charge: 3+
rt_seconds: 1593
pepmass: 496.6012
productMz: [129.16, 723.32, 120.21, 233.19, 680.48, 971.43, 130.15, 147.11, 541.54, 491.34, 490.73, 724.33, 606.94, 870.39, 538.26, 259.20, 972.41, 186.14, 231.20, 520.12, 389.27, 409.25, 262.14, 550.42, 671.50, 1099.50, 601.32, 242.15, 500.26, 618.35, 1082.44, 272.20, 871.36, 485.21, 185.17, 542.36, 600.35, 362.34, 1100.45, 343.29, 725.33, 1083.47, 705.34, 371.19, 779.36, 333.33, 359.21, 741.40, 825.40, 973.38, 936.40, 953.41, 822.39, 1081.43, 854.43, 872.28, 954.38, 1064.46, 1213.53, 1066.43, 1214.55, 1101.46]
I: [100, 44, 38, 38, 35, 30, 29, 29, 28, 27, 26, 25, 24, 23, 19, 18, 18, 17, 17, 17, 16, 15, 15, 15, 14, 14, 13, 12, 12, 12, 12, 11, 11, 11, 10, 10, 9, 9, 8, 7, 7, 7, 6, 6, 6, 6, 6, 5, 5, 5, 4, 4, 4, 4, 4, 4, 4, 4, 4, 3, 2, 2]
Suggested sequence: KFIQTFGKEFDK (99%)
Modified residues: none
Elemental formula: C71H106N16O19
Theoretical neutral mass: 1486.7820 Da
Precursor mass error: -0.2 ppm
Explained intensity: 67%
Bond coverage: 11 of 11
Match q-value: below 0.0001
Protein's organism: Homo sapiens
Peak annotations:
m/z 147.11: y(1) +K
m/z 262.14: y(2) +D
m/z 409.25: y(3) +F
m/z 538.26: y(4) +E
m/z 723.32: y(6) +GK
m/z 362.34: y(6)^2
m/z 242.15: y(6)^3
m/z 870.39: y(7) +F
m/z 971.43: y(8) +T
m/z 1099.50: y(9) +Q
m/z 550.42: y(9)^2
m/z 606.94: y(10)^2 +I
m/z 680.48: y(11)^2 +F
m/z 389.27: b(3) +KFI
m/z 618.35: b(5) +QT
m/z 822.39: b(7) +FG
m/z 129.16: y(1)-H2O
m/z 705.34: y(6)-H2O
m/z 953.41: y(8)-H2O
m/z 1081.43: y(9)-H2O
m/z 371.19: b(3)-H2O
m/z 500.26: b(4)-NH3
m/z 600.35: b(5)-H2O
m/z 601.32: b(5)-NH3
m/z 259.20: b(4)^2 or b(2)-NH3
m/z 671.50: b(11)^2 or y(11)-H2O^2
m/z 490.73: precursor-H2O^3
m/z 120.21: F immonium
m/z 724.33: y(6) M+1
m/z 871.36: y(7) M+1
m/z 972.41: y(8) M+1
m/z 1100.45: y(9) M+1

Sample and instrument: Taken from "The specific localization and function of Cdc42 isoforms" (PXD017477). The sample originates from Homo sapiens. Experimental condition: strain: HEK; material: cell lysate; extract: GFP-Trap immunoprecipitation, on-bead trypsin/LysC digest; time: 2 days after transfection. Proteolytic enzyme: trypsin. The peptide ions were fragmented by HCD; the mass spectrometer was Orbitrap Fusion. Expect fragment mass errors of up to 0.5 m/z.